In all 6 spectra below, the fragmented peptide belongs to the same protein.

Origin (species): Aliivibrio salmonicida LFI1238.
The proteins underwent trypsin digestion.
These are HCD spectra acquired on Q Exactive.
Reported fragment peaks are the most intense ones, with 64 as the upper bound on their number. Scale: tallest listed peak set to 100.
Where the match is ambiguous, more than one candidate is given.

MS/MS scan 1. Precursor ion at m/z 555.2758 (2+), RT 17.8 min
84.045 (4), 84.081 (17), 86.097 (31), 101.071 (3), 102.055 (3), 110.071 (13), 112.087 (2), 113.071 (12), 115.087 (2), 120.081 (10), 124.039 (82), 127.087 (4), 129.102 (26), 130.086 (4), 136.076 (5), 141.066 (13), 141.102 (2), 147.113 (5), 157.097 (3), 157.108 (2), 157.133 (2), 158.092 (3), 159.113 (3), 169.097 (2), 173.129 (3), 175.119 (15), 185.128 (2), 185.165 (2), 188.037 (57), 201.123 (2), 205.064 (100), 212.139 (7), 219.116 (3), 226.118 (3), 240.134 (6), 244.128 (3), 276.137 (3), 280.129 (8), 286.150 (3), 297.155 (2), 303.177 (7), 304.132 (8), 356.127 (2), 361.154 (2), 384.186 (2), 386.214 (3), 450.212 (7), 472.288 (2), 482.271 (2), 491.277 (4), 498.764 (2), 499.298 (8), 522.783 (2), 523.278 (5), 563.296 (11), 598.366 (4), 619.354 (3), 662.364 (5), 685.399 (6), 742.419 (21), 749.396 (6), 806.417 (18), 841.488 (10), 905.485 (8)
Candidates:
1) GM(ox)VGSVLM(ox)QR [0.99]
Marked peaks:
- 84.045: immonium Q-17
- 86.097: immonium L/I
- 101.071: immonium Q
- 112.087: immonium R-17
- 141.066: b2-64
- 157.108: y1-18
- 158.092: y1-17
- 175.119: y1
- 205.064: b2
- 226.118: int VGS-18
- 240.134: b3-64
- 244.128: int VGS
- 276.137: a3
- 286.150: y2-17
- 297.155: b4-64
- 303.177: y2
- 304.132: b3
- 361.154: b4
- 384.186: b5-64
- 386.214: y3-64
- 450.212: y3
- 499.298: y4-64
- 523.278: parent-64(2+)
- 563.296: y4
- 598.366: y5-64
- 662.364: y5
- 685.399: y6-64
- 742.419: y7-64
- 749.396: y6
- 806.417: y7
- 841.488: y8-64
- 905.485: y8

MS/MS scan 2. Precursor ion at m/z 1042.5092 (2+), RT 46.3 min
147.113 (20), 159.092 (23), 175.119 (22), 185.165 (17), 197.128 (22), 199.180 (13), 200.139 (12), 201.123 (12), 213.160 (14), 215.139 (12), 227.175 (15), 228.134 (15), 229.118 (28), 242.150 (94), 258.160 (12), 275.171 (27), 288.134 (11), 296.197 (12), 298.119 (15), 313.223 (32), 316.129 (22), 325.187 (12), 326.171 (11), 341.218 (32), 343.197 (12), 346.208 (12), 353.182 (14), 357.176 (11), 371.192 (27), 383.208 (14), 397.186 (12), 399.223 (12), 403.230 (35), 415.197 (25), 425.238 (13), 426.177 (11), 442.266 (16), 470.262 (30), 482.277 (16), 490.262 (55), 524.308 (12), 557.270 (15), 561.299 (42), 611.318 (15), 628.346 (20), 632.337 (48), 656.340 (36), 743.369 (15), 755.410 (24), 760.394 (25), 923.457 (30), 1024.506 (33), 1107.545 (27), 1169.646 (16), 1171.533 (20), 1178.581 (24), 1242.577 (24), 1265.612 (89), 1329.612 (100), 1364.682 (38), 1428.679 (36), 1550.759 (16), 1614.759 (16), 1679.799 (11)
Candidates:
1) AGLVEWVSAM(ox)TYQAASGAGAK [0.99]
Marked peaks:
- 147.113: y1
- 159.092: immonium W
- 185.165: int LV-28
- 200.139: y2-18
- 201.123: y2-17
- 213.160: int LV
- 229.118: int VE
- 242.150: b3
- 275.171: y3
- 288.134: int EW-28
- 298.119: int EW-18
- 313.223: a4
- 316.129: int EW
- 341.218: b4
- 346.208: y4
- 397.186: int VEW-18
- 399.223: int GLVE
- 403.230: y5
- 415.197: int VEW
- 442.266: a5
- 470.262: b5
- 490.262: y6
- 561.299: y7
- 628.346: a6
- 632.337: y8
- 656.340: b6
- 743.369: y9-17
- 755.410: b7
- 760.394: y9
- 923.457: y10
- 1024.506: y11
- 1107.545: y12-64
- 1171.533: y12
- 1178.581: y13-64
- 1242.577: y13
- 1265.612: y14-64
- 1329.612: y14
- 1364.682: y15-64
- 1428.679: y15
- 1550.759: y16-64
- 1614.759: y16
- 1679.799: y17-64

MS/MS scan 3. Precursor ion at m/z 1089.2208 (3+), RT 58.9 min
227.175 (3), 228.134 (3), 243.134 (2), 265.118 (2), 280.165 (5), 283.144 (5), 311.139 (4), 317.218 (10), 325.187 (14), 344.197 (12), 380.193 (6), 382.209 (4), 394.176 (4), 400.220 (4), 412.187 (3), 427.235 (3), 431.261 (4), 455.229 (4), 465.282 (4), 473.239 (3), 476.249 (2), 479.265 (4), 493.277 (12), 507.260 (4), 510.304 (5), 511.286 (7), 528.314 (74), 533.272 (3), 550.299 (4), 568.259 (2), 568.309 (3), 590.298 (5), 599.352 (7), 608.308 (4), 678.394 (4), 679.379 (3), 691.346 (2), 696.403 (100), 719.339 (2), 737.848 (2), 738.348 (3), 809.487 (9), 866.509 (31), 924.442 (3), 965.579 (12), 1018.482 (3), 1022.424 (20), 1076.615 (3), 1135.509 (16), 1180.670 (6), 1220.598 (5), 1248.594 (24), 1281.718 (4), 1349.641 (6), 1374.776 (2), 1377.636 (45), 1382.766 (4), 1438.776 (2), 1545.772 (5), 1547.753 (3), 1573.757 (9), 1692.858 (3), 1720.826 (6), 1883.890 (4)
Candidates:
1) MVEERDFDLIEPVFYTTSQVGIPAPNLGK [0.99]
Marked peaks:
- 227.175: int LI
- 228.134: int QV
- 243.134: int IE
- 265.118: int YT
- 283.144: int FY-28
- 311.139: int FY
- 317.218: y3
- 325.187: int PNL
- 344.197: int PVF
- 380.193: int PAPN
- 382.209: int PNLG
- 394.176: int FYT-18
- 412.187: int FYT
- 431.261: y4
- 473.239: int EPVF
- 493.277: int PAPNL
- 507.260: int PVFY
- 511.286: y5-17
- 528.314: y5
- 550.299: int PAPNLG
- 568.259: b9(2+)
- 599.352: y6
- 608.308: int PVFYT
- 679.379: y7-17
- 696.403: y7
- 737.848: b12(2+)
- 738.348: b12(2+) 13C
- 809.487: y8
- 866.509: y9
- 965.579: y10
- 1022.424: b8
- 1076.615: y11-17
- 1135.509: b9
- 1180.670: y12
- 1220.598: a10
- 1248.594: b10
- 1281.718: y13
- 1349.641: a11
- 1377.636: b11
- 1382.766: y14
- 1545.772: a13
- 1573.757: b13
- 1720.826: b14
- 1883.890: b15

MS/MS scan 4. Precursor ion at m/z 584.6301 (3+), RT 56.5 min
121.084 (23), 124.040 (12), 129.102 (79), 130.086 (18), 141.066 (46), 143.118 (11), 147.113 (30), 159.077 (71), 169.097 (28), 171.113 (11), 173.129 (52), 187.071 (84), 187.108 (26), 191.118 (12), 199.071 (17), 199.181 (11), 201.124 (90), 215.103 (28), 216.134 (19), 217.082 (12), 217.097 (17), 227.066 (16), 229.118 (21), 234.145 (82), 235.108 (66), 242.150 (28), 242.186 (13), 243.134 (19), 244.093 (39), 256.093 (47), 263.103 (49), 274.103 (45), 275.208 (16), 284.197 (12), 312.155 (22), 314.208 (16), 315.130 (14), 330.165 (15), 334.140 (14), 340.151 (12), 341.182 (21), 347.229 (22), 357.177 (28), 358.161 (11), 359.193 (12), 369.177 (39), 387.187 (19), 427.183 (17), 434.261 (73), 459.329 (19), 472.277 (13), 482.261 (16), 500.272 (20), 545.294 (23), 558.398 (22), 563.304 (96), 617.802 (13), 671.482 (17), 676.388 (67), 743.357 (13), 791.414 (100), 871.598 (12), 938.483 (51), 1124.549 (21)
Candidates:
1) GESLLQDAFDIESLSK [0.99]
Marked peaks:
- 129.102: y1-18
- 130.086: y1-17
- 147.113: y1
- 159.077: a2
- 173.129: int SL-28
- 187.071: b2
- 199.071: int ES-18
- 201.124: int SL
- 216.134: y2-18
- 217.082: int ES
- 229.118: int DI
- 234.145: y2
- 235.108: int FD-28
- 242.150: int LQ
- 243.134: int IE
- 244.093: int QD
- 256.093: b3-18
- 263.103: int FD
- 274.103: b3
- 312.155: int ESL-18
- 314.208: int SLL
- 315.130: int QDA
- 330.165: int ESL
- 334.140: int DAF
- 340.151: int DIE-18
- 347.229: y3
- 357.177: int LQD
- 358.161: int DIE
- 359.193: a4
- 369.177: b4-18
- 387.187: b4
- 434.261: y4
- 472.277: a5
- 482.261: b5-18
- 500.272: b5
- 545.294: y5-18
- 563.304: y5
- 617.802: y11-18(2+)
- 676.388: y6
- 743.357: b7
- 791.414: y7
- 938.483: y8
- 1124.549: y10

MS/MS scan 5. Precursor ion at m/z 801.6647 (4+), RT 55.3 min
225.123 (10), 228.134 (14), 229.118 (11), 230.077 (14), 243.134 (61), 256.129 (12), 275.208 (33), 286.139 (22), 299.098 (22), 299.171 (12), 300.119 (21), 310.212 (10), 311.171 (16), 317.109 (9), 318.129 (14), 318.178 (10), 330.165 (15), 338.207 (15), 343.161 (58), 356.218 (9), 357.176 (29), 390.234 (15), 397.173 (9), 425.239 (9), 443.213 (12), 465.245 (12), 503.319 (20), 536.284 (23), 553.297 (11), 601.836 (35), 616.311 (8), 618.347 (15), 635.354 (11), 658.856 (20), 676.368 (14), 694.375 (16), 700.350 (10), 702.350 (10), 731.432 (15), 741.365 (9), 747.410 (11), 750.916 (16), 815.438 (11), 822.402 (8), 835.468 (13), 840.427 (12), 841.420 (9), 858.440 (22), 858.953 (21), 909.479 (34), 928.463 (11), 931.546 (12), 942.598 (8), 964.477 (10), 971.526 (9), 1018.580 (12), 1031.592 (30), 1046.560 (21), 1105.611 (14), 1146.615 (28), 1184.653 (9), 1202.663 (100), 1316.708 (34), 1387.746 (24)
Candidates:
1) ELISQMGVINDSVTSELANPSSSILDIDKK [0.99]
Marked peaks:
- 225.123: b2-18
- 228.134: int IN
- 229.118: int LD
- 230.077: int ND
- 243.134: b2
- 275.208: y2
- 299.098: int NDS-18
- 299.171: int LAN
- 300.119: int TSE-18
- 317.109: int NDS
- 318.129: int TSE
- 330.165: int SEL
- 338.207: b3-18
- 343.161: int IND
- 356.218: b3
- 390.234: y3
- 425.239: b4-18
- 503.319: y4
- 553.297: b5-18
- 601.836: y11(2+)
- 618.347: y5
- 658.856: y12(2+)
- 694.375: y13(2+)
- 702.350: b6
- 731.432: y6
- 741.365: b7-18
- 750.916: y14(2+)
- 815.438: y15(2+)
- 840.427: b8-18
- 841.420: b8-17
- 858.440: b8
- 858.953: y16(2+)
- 909.479: y17(2+)
- 931.546: y8
- 971.526: b9
- 1018.580: y9
- 1105.611: y10
- 1184.653: y11-18
- 1202.663: y11
- 1316.708: y12
- 1387.746: y13

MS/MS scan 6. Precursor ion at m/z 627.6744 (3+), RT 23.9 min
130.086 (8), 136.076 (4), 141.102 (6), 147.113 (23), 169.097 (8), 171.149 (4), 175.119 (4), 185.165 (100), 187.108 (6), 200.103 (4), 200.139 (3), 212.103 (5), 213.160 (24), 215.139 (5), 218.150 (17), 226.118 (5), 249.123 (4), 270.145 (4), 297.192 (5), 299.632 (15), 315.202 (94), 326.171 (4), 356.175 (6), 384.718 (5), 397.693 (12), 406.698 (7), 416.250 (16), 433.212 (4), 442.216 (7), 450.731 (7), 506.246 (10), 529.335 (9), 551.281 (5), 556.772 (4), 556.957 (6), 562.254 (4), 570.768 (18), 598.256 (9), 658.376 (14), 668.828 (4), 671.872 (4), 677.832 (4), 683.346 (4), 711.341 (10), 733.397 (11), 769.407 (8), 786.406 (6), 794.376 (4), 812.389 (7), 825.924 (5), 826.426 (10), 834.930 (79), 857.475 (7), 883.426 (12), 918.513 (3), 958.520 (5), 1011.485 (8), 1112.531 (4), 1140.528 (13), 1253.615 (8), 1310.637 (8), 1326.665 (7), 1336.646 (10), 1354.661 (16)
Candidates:
1) VIPNDRDITAQELTPAK [0.99]
Marked peaks:
- 130.086: y1-17
- 141.102: int PA-28
- 147.113: y1
- 169.097: int PA
- 185.165: a2
- 200.103: int AQ
- 200.139: y2-18
- 212.103: int PN
- 213.160: b2
- 215.139: int IT
- 218.150: y2
- 270.145: int TPA
- 297.192: y3-18
- 315.202: y3
- 384.718: y7-18(2+)
- 416.250: y4
- 529.335: y5
- 556.957: y15(3+)
- 598.256: int PNDRD
- 658.376: y6
- 671.872: y12(2+)
- 711.341: int PNDRDI
- 769.407: y7-17
- 786.406: y14(2+)
- 825.924: y15-18(2+)
- 826.426: y15-17(2+)
- 834.930: y15(2+)
- 857.475: y8
- 958.520: y9

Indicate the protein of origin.
Aspartate-semialdehyde dehydrogenase (asd, B6EIH6).

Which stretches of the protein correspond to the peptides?
GMVGSVLMQR (10-19), MVEERDFDLIEPVFYTTSQVGIPAPNLGK (20-48), GESLLQDAFDIESLSK (49-64), AGLVEWVSAMTYQAASGAGAK (149-169), ELISQMGVINDSVTSELANPSSSILDIDKK (173-202), VIPNDRDITAQELTPAK (304-320).

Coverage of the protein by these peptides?
They cover 123 of 371 residues (33%).